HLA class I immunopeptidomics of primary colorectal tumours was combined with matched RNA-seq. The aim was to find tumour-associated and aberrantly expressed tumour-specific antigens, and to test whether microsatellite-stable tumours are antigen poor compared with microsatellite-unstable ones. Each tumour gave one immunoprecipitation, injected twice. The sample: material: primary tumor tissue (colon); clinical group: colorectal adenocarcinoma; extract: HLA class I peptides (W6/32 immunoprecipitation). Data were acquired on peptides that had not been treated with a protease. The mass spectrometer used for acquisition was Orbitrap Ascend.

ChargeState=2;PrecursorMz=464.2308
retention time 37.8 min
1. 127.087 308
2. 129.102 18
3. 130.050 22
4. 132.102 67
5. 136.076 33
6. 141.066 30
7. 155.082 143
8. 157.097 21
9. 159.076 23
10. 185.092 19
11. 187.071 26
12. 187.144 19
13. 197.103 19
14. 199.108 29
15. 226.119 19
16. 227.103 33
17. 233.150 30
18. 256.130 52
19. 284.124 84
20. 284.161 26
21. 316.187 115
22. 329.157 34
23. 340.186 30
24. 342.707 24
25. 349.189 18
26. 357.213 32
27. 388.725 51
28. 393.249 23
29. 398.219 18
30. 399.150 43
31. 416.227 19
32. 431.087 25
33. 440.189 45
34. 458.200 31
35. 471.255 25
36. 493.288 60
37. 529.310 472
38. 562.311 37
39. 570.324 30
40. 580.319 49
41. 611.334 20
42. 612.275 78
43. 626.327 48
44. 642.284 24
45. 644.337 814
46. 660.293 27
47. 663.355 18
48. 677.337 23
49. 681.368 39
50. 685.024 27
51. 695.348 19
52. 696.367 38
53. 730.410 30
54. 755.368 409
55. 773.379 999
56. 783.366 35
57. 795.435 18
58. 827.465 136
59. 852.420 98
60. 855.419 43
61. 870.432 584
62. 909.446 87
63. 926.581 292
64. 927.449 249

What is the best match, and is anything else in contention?
1. GPEDGRPSL [99%]

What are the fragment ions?
* 127.087 = a2
* 132.102 = y1
* 155.082 = b2
* 157.097 = internal PS-CO
* 185.092 = internal PS
* 199.108 = internal PE-CO
* 227.103 = internal PE
* 256.130 = a3
* 284.124 = b3
* 316.187 = y3
* 329.157 = internal DGR
* 399.150 = b4
* 458.200 = internal EDGR
* 529.310 = y5
* 612.275 = b6
* 626.327 = y6-H2O
* 644.337 = y6
* 755.368 = y7-H2O
* 773.379 = y7
* 852.420 = y8-H2O
* 870.432 = y8
* 927.449 = prec

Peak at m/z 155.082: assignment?
At m/z 155.082 the ion is b2, which denotes the first 2 residues (GP), charge 1+.

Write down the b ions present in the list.
b2, b3, b4 and b6.

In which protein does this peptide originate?
PDZ and LIM domain protein 4 (PDLIM4, P50479), residues 125 to 133.